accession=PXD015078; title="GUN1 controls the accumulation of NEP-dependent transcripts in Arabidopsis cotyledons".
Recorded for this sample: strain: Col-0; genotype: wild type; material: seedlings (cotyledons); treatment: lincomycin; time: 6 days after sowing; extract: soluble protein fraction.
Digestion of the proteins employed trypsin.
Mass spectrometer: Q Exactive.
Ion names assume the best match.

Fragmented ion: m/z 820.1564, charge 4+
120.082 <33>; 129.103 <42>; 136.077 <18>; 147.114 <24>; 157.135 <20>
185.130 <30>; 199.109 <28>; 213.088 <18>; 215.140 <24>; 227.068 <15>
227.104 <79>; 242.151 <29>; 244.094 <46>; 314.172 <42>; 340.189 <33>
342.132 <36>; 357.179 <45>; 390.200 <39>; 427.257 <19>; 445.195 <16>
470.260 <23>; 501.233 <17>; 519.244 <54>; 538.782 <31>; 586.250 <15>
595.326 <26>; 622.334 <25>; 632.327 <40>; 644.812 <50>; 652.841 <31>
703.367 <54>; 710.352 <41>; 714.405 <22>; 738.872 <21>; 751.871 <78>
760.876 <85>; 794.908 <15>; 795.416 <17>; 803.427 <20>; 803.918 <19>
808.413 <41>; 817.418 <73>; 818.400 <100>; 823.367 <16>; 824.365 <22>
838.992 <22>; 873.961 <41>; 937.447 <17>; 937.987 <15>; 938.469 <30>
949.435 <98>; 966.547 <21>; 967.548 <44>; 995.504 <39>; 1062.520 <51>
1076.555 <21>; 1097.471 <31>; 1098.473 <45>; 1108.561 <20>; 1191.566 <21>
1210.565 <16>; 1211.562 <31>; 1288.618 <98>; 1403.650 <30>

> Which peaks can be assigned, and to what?
120.082 = b2-H2O++, 129.103 = y1-H2O, 147.114 = y1, 157.135 = internal AI-CO, 185.130 = internal AI, 199.109 = internal PE-CO, 213.088 = internal DP, 215.140 = internal TL, 227.104 = internal PE, 242.151 = internal LQ, 244.094 = internal QD, 314.172 = internal AIE, 340.189 = internal PEI, 342.132 = internal DPE, 357.179 = internal QEV, 390.200 = y3, 445.195 = internal LDDT, 501.233 = y4-H2O, 519.244 = y4, 538.782 = b10++, 595.326 = b11++, 622.334 = b5, 632.327 = y5, 644.812 = y11++, 652.841 = b12++, 703.367 = y6, 710.352 = b13++, 751.871 = b14-H2O++, 760.876 = b14++, 808.413 = b15-H2O++, 817.418 = b15++, 818.400 = y7, 873.961 = b16++, 937.987 = b17++, 949.435 = y8, 995.504 = b18++, 1062.520 = y9, 1076.555 = b10, 1108.561 = b20++, 1191.566 = y10, 1288.618 = y11, 1403.650 = y12

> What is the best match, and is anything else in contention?
  KQEVHSNGPVLDDTLLQDPEIMDAIENEK (very strong)

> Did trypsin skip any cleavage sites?
n = 1; after K1.